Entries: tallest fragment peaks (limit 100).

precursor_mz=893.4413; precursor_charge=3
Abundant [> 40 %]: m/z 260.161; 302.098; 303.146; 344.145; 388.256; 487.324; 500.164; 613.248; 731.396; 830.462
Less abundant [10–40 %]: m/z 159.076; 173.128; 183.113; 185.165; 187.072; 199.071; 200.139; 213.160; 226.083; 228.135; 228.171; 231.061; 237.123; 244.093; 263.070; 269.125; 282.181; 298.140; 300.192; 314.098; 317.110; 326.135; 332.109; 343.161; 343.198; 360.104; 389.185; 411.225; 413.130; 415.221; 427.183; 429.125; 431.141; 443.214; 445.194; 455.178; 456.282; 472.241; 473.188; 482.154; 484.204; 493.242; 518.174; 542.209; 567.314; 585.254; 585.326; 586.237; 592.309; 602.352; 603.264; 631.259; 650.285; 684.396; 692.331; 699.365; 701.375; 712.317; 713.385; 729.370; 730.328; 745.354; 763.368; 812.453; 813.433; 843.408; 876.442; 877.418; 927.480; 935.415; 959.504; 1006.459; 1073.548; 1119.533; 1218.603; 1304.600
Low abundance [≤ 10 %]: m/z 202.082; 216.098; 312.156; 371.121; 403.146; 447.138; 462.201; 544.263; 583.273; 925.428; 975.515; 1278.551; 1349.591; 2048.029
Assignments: 260.161 (y2 +IQ), 388.256 (y3 +K), 487.324 (y4 +V), 602.352 (y5 +D), 731.396 (y6 +E), 830.462 (y7 +V), 959.504 (y8 +E), 1073.548 (y9 +N), 187.072 (b2 +AD), 302.098 (b3 +D), 431.141 (b4 +E), 518.174 (b5 +S), 631.259 (b6 +I), 730.328 (b7 +V), 843.408 (b8 +I), 1304.600 (b12), 585.326 (y5-NH3), 713.385 (y6-H2O), 812.453 (y7-H2O), 813.433 (y7-NH3), 413.130 (b4-H2O), 500.164 (b5-H2O), 613.248 (b6-H2O), 712.317 (b7-H2O), 159.076 (a2), 403.146 (a4), 603.264 (a6), 282.181 (int(SIV-H2O)), 300.192 (int(SIV)), 314.098 (int(DES-H2O)), 326.135 (int(VED-H2O)), 332.109 (int(DES)), 343.161 (int(NEV)), 343.198 (int(DVK)), 344.145 (int(VED)), 360.104 (int(DDE)), 443.214 (int(VEDV)), 445.194 (int(DESI)), 447.138 (int(DDES)), 456.282 (int(DVKI)), 462.201 (int(AKM[Oxidation]D)), 472.241 (int(EDVK)), 473.188 (int(EVED))
Putative IDs:
1) ADDESIVIAKM[Oxidation]DSTLNEVEDVKIQ - 99%
Calculated mass: 2677.3004 Da
Precursor mass error: +0.6 ppm
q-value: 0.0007
Protein: Protein disulfide-isomerase 2 (pdi-2, Q17770)
Location: 411-434
Organism: Caenorhabditis elegans
Observed mass: 2677.302 Da
Specificity: one end was not made by the enzyme
Order taken from the database: A1-D2, A9-D12, S13-L15, I23-Q24

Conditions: The origin of the sample is Caenorhabditis elegans. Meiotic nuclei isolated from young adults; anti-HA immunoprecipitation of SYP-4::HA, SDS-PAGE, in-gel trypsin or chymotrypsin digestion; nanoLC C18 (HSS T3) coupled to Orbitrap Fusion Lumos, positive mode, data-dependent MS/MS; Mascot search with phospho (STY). Sample conditions: strain: syp-4::ha(ie29); gfp::cosa-1(meIs8); genotype: HA-tagged SYP-4, GFP-tagged COSA-1; material: meiotic nuclei from germline; time: young adult (48 hours after L1); medium: peptone-enriched nematode growth medium with E. coli OP50; treatment: bait: anti-HA antibody (SYP-4::HA); extract: anti-HA immunoprecipitation, in-gel digestion. Proteolysis: chymotrypsin.